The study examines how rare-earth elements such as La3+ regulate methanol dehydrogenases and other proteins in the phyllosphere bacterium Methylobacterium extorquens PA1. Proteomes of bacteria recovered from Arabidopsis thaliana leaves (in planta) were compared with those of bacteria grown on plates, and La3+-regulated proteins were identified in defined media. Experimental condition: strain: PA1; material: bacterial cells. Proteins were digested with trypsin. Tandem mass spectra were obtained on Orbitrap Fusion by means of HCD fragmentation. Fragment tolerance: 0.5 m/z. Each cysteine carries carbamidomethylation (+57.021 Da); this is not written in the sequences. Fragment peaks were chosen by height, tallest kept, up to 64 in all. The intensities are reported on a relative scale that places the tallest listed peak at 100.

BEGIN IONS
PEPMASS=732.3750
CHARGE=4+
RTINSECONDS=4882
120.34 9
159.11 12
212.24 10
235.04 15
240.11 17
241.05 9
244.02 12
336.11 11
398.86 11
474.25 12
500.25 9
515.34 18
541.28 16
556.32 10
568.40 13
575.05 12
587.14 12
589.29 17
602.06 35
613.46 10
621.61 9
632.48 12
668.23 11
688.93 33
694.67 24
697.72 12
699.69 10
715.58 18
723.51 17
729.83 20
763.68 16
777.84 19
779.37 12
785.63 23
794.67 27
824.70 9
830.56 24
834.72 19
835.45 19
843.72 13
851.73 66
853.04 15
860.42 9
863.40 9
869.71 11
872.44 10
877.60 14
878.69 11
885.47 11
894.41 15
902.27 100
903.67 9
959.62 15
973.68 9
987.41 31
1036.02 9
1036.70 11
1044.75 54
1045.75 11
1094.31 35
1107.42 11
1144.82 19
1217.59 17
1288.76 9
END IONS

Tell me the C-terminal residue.
Arginine (R)

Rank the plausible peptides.
- ASVM(ox)SFTVDGLTNEAVAHHLDSLGIAVR (confident, 99%)

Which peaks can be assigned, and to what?
515.34 y5; 715.58 y7; 830.56 y8; 1217.59 y11; 1288.76 y12; 694.67 y13++; 794.67 y15++; 851.73 y16++; 902.27 y17++; 602.06 y17+++; 987.41 y19++; 1044.75 y20++; 1094.31 y21++; 1144.82 y22++; 763.68 y22+++; 159.11 b2; 240.11 b3-H2O; 474.25 b5-H2O; 729.83 y14++ or y21+++

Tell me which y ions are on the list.
y5, y7, y8, y11, y12, y13, y15, y16, y17, y19, y20, y21 and y22.

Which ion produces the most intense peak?
For m/z 902.27, the assignment is y17++: the last 17 residues (TNEAVAHHLDSLGIAVR), charge 2+.

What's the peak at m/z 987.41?
The annotation at m/z 987.41 is y19++, which stands for the last 19 residues (GLTNEAVAHHLDSLGIAVR), charge 2+.

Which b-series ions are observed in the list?
b2.